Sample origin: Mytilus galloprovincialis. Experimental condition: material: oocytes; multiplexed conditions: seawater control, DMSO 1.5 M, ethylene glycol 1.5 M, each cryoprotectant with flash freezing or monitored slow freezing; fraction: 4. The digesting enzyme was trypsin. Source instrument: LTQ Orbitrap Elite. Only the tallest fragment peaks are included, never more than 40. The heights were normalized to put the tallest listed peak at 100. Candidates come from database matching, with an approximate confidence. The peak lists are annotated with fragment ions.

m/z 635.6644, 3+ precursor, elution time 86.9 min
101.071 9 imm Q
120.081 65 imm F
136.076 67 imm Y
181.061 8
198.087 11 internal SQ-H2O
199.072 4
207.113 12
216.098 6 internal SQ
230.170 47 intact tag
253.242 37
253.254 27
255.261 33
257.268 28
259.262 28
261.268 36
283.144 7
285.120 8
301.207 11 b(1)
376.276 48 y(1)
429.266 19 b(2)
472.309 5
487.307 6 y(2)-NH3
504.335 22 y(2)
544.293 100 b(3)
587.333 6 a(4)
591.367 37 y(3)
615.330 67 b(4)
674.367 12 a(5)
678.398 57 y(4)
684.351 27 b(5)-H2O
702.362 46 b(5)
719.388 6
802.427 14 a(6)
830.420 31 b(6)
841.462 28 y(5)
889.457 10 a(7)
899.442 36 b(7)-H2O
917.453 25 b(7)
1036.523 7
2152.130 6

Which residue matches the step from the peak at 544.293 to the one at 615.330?
Observed difference: 71.037. Matching residue: alanine (A). Residue mass: 71.037.

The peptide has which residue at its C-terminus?
That is lysine (K).

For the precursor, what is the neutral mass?
By the relation M = (m/z − 1.00728) × 3, M is 1903.971 Da.

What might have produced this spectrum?
* [TMT6plex]-AQDASQSFYSSQK[TMT6plex] | almost certain

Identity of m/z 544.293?
The ion b(3) gives the peak at m/z 544.293; it corresponds to the first 3 residues (AQD), charge 1+.

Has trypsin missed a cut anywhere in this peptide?
No, none.